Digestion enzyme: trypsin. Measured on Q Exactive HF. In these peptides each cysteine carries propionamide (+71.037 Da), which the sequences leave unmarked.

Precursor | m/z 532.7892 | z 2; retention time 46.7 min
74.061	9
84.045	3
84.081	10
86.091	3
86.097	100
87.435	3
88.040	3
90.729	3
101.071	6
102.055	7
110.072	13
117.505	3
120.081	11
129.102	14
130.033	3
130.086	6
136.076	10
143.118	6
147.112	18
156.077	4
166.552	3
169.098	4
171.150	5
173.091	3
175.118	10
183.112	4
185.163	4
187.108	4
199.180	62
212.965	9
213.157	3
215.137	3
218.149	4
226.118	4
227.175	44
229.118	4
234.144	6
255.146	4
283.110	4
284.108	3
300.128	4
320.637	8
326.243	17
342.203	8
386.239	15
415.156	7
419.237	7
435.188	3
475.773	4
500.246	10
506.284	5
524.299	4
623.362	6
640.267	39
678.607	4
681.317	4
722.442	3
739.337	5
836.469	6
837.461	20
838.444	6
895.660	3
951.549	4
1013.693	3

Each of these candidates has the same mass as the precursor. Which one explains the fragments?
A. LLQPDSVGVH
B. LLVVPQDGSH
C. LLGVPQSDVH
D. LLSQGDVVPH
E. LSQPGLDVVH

B fits best.

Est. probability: 0.99
Peak assignments:
86.097: L/I immonium
199.180: a2+
227.175: b2+
640.267: y6+
326.243: b3+
110.072: H immonium
320.637: y6++
415.156: y4+
101.071: Q immonium
739.337: y7+
226.118: int. PQ
300.128: y3+
156.077: y1+
84.045: Q-NH3 immonium
88.040: D immonium